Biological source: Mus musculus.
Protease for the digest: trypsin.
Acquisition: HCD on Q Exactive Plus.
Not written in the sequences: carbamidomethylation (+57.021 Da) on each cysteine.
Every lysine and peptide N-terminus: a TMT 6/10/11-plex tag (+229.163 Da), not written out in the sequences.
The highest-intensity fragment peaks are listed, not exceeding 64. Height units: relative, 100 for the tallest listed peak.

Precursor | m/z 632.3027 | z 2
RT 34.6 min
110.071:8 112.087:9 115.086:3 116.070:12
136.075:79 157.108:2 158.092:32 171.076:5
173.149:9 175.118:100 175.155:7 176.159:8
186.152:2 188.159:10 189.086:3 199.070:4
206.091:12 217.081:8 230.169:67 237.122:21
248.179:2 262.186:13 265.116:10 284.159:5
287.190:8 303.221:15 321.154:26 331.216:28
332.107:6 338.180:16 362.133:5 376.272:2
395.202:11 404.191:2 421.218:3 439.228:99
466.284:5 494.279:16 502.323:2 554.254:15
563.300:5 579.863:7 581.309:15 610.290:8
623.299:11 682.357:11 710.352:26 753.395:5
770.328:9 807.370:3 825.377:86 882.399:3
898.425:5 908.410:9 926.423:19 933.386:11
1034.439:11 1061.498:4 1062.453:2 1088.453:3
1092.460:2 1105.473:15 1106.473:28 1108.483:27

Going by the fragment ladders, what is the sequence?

Precursor record: m/z 632.3027 | charge 2+ | neutral mass 1262.591 Da.

y series | from C-terminus | start H2O + H+ (19.018):
y1 175.118: +156.100 = R
y2 338.180: +163.062 = Y
y3 439.228: +101.048 = T
y4 554.254: +115.026 = D
y6 770.328: +216.074 = a gap that may be D + T, or E + S (this step gives no order)
y7 933.386: +163.058 = Y
What remains between the final y ion and the whole peptide (MH+)? 330.21 = T with the terminal +229.16

b series from the N-terminal end, starting value H+ (1.007):
b1 331.216: +330.209 = T with the terminal +229.16
b2 494.279: +163.063 = Y
b3 581.309: +87.030 = S
b4 710.352: +129.043 = E
b5 825.377: +115.025 = D
b6 926.423: +101.046 = T
MH+ - H2O - last b ion: 319.16 = a gap that may be R + Y (this step gives no order)

The matching sequence is TYSEDTYR, which has a calculated mass of 1262.598 Da.

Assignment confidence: 99%
Interpreted peaks:
m/z 175.118: y1
m/z 439.228: y3
m/z 825.377: b5
m/z 136.075: imm Y
m/z 230.169: whole tag
m/z 158.092: y1-17
m/z 331.216: b1
m/z 321.154: y2-17
m/z 710.352: b4
m/z 237.122: int. TY-28
m/z 926.423: b6
m/z 494.279: b2
m/z 338.180: y2
m/z 554.254: y4
m/z 303.221: a1
m/z 581.309: b3
m/z 933.386: y7
m/z 623.299: prec-18^2
m/z 682.357: a4
m/z 265.116: int. TY
m/z 770.328: y6
m/z 112.087: imm R-17
m/z 908.410: b6-18
m/z 217.081: int. SE
m/z 332.107: int. SED
m/z 466.284: a2
m/z 898.425: a6
m/z 563.300: b3-18
m/z 199.070: int. SE-18
m/z 189.086: int. SE-28
m/z 421.218: y3-18
m/z 807.370: b5-18
m/z 157.108: y1-18